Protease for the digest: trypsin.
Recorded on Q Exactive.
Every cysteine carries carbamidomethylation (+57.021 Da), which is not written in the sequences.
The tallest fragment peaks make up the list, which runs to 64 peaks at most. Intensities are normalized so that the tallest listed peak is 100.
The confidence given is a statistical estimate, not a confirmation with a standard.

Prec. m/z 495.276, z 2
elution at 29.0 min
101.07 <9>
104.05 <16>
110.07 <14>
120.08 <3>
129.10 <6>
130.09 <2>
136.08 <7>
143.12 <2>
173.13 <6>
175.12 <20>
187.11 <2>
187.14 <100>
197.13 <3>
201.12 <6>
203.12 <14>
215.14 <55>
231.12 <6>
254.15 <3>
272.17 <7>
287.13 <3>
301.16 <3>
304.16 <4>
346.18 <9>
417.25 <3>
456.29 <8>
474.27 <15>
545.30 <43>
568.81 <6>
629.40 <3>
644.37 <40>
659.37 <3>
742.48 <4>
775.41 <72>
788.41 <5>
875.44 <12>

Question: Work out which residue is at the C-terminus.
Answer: The residue is arginine (R).

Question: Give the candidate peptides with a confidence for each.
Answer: TLMVAAVER (99%)

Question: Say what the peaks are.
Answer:
mz,ion
175.12,y_1 +R
304.16,y_2 +E
474.27,y_4 +AV
545.30,y_5 +A
644.37,y_6 +V
775.41,y_7 +M
215.14,b_2 +TL
346.18,b_3 +M
287.13,y_2-17
197.13,b_2-18
187.14,a_2
203.12,int MV-28
231.12,int MV
104.05,Imm-M

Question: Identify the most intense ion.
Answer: The ion observed at m/z 187.14 is a_2. It represents the first 2 residues (TL), charge 1+, minus CO.

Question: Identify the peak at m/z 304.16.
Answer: The peak at m/z 304.16 is assigned to y_2, which represents the last 2 residues (ER), charge 1+.

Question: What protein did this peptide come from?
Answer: Putative splicing factor 3b, subunit 3 (BN1205_024620, B9PGZ9), residues 129 to 137.

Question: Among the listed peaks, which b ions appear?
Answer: b2 and b3.